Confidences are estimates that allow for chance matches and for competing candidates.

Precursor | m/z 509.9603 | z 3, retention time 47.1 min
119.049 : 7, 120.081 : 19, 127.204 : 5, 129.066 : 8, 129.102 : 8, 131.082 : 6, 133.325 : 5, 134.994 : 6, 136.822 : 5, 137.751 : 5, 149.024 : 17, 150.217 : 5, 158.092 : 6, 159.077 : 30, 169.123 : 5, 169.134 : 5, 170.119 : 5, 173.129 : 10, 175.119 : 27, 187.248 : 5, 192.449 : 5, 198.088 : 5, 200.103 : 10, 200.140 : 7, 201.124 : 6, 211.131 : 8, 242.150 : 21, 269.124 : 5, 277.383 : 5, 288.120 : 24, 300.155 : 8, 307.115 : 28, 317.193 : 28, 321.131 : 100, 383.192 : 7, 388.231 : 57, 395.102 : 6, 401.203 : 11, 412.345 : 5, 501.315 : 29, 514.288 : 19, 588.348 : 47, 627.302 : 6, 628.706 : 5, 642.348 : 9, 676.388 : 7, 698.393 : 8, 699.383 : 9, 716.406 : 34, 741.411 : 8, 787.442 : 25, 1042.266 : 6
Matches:
1) TGELLQVAQSLAAAR - secure, 99%
Monoisotopic mass: 1526.8417 Da
Intensity explained: 60%
Bonds covered: 12 of 14
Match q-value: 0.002
Precursor neutral mass: 1526.859 Da
Residues the ladder does not order: T1-G2
Fragment assignments: y4 (388.23), y6 (588.35), y7 (716.41), b2 (159.08), y5 (501.32), y3 (317.19), y1 (175.12), y8 (787.44), b3 (288.12), internal LQ (242.15), b5 (514.29), b4 (401.20), internal AQ (200.10), internal SL-CO (173.13), y7-NH3 (699.38), b6 (642.35), internal GEL (300.16), b7 (741.41), y7-H2O (698.39), y13-H2O(2+) (676.39), b4-H2O (383.19), y1-NH3 (158.09), internal SL (201.12), a2 (131.08)

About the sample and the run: The protein sample was treated with trypsin for digestion. Data were collected with HCD fragmentation on Q Exactive.